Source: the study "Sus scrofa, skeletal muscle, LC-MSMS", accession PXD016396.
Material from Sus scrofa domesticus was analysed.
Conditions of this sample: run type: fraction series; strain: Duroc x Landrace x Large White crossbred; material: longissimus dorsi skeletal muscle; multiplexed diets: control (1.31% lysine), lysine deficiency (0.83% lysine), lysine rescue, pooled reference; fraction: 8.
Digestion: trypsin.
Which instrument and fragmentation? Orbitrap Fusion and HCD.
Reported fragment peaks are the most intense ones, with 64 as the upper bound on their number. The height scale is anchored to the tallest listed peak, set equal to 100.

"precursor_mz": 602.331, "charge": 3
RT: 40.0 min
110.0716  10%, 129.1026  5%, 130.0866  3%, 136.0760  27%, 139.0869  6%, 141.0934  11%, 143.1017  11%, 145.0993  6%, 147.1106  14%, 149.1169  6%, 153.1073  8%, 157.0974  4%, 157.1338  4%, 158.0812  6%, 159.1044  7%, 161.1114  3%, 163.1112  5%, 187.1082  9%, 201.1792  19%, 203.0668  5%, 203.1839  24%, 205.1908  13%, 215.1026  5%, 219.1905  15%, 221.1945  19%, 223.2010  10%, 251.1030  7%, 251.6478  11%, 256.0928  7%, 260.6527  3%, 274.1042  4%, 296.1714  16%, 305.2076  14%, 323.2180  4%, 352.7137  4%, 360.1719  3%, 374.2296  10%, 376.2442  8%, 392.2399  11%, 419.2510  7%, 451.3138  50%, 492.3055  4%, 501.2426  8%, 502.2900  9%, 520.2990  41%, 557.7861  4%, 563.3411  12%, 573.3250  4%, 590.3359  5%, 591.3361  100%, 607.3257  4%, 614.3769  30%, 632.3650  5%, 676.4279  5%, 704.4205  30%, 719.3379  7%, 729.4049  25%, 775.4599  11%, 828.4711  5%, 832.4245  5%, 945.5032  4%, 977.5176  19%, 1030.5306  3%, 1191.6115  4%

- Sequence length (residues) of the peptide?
  A total of 11 residues.

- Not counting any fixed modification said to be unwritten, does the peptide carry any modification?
  Yes. Modification list: an iTRAQ 8-plex tag on the N-terminus and an iTRAQ 8-plex tag on K11.

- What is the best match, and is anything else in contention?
  (itraq8)-SQAIASDVDYK(itraq8)
Estimated probability: 0.99
Close rivals: none in contention

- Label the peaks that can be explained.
  b3 at 591.34, y1 at 451.31, b2 at 520.30, b4 at 704.42, y2 at 614.38, imm Y at 136.08, y3 at 729.40, b7 at 977.52, a3 at 563.34, b1 at 392.24, b5 at 775.46, b2-H2O at 502.29, internal DV-CO at 187.11, internal ASD-H2O at 256.09, internal SD at 203.07, y4 at 828.47, a4 at 676.43, internal DV at 215.10, internal ASD at 274.10, b3-H2O at 573.33, b9 at 1191.61, a2 at 492.31, y6 at 1030.53